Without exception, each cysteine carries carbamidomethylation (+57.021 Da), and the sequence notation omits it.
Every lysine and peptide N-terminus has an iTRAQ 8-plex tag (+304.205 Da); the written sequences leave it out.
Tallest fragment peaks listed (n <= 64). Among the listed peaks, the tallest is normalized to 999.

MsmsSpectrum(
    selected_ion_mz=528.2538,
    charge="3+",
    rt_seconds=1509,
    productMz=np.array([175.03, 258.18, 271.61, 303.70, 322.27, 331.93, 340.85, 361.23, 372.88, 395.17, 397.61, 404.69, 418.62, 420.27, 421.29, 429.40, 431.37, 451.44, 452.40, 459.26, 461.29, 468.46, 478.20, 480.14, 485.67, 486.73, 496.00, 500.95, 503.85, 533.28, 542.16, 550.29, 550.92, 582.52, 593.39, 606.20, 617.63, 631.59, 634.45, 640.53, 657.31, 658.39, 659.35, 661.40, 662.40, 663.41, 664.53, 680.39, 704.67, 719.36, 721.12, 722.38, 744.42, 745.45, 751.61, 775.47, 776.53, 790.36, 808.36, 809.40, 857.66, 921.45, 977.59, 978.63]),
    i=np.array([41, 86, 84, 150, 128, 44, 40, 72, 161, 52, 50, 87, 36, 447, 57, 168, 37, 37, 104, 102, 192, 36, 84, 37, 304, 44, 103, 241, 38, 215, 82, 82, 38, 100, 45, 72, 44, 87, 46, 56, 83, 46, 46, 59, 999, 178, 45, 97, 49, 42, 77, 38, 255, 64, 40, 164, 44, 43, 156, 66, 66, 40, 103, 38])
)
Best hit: DLELSDM[Oxidation]HM[Oxidation]R
Estimated confidence: almost certain, 99%
Lower-ranked matches: none
Modifications: oxidation on M7 and oxidation on M9
Molecular formula: C57[13C]7H107N18[15N]O23S2
Calculated mass: 1581.7434 Da
Mass error: -2.4 ppm
Bond coverage: 8 of 9
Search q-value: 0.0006
Source protein: Polyhomeotic-like 2 (Drosophila) (Phc2, A6ISF6)
Assignments:
322.27 y2
459.26 y3
606.20 y4
303.70 y4^2
361.23 y5^2
808.36 y6
404.69 y6^2
921.45 y7
461.29 y7^2
582.52 y9^2
420.27 b1
533.28 b2
662.40 b3
775.47 b4
977.59 b6
631.59 b8^2
790.36 y6-18
452.40 y7-18^2
634.45 a3
421.29 b1 13C
663.41 b3 13C
776.53 b4 13C
809.40 y6 13C
978.63 b6 13C

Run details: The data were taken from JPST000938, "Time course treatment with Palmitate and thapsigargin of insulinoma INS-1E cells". This one is from Rattus rattus. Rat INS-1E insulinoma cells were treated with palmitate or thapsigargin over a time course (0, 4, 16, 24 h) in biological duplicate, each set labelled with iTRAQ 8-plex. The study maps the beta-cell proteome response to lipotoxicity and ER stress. Sample conditions: material: INS-1E insulinoma cells; strain: INS-1E. Cleaved with trypsin. How were the spectra acquired? On LTQ Orbitrap Velos, using CID. The fragment scans are low resolution (about ±0.5 m/z).